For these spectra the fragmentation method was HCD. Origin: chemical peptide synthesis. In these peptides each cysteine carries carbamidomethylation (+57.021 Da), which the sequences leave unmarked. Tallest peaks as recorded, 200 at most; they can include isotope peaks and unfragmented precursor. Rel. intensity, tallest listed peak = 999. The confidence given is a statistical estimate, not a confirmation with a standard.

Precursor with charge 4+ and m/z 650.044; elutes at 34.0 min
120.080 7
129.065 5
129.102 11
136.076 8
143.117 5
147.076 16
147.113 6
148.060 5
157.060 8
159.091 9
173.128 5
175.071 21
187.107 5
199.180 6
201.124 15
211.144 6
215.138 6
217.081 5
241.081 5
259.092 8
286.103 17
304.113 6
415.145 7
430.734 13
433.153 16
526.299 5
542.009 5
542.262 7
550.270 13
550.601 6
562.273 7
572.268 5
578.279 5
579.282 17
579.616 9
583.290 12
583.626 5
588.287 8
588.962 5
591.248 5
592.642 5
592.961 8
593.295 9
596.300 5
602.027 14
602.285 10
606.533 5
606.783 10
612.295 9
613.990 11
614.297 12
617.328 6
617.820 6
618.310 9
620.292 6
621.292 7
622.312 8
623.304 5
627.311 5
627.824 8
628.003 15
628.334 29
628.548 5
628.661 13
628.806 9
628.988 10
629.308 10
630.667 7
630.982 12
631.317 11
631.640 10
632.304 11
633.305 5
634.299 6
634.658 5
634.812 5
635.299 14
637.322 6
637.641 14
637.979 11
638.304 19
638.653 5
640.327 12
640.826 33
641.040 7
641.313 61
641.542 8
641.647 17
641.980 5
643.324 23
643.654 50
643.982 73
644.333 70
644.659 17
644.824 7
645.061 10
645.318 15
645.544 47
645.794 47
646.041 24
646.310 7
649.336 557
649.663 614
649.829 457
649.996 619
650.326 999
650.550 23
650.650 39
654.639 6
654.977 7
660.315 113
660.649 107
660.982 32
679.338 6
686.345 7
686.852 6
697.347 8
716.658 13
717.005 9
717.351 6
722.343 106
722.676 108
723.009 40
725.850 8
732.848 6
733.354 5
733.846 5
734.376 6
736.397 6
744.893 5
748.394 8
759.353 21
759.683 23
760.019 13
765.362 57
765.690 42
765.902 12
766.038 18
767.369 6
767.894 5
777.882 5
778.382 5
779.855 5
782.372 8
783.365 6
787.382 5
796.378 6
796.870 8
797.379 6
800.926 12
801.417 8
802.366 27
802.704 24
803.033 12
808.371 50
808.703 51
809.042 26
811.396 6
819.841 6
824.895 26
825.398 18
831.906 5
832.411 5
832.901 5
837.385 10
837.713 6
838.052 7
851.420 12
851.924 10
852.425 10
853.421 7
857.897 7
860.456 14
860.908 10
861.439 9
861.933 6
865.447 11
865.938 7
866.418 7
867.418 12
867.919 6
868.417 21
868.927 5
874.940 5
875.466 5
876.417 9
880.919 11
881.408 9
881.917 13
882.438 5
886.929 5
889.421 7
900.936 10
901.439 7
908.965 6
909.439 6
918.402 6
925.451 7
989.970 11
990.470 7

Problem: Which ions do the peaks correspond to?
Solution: 129.102 = y1-H2O | 147.076 = a2 | 147.113 = y1 | 157.060 = b2-H2O | 159.091 = immonium W | 175.071 = b2 | 286.103 = b3-H2O | 304.113 = b3 | 415.145 = b4-H2O | 430.734 = y7(2+) | 433.153 = b4 | 579.282 = y14(3+) | 579.616 = y14(3+) 13C | 606.533 = y19(4+) | 606.783 = y19(4+) 13C | 620.292 = y10-NH3(2+) | 628.806 = y10(2+) | 629.308 = y10(2+) 13C | 641.313 = y15(3+) | 641.647 = y15(3+) 13C | 641.980 = y15(3+) 13C2 | 645.544 = precursor-H2O(4+) | 645.794 = precursor-NH3(4+) | 646.041 = precursor-NH3(4+) 13C | 660.315 = y16(3+) | 660.649 = y16(3+) 13C | 660.982 = y16(3+) 13C2 | 697.347 = y11(2+) | 722.343 = y17(3+) | 722.676 = y17(3+) 13C | 723.009 = y17(3+) 13C2 | 744.893 = y12-H2O(2+) | 765.362 = y18(3+) | 765.690 = y18(3+) 13C | 808.371 = y19(3+) | 808.703 = y19(3+) 13C | 809.042 = y19(3+) 13C2 | 811.396 = y13(2+) | 837.385 = y20(3+) | 837.713 = y20(3+) 13C | 838.052 = y20(3+) 13C2 | 860.456 = y7 | 868.417 = y14(2+) | 989.970 = y16(2+) | 990.470 = y16(2+) 13C

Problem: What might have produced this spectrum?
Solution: SSEEWGWNDIHCHVPQKSICK
Probability correct: 99%
Competing matches: none in contention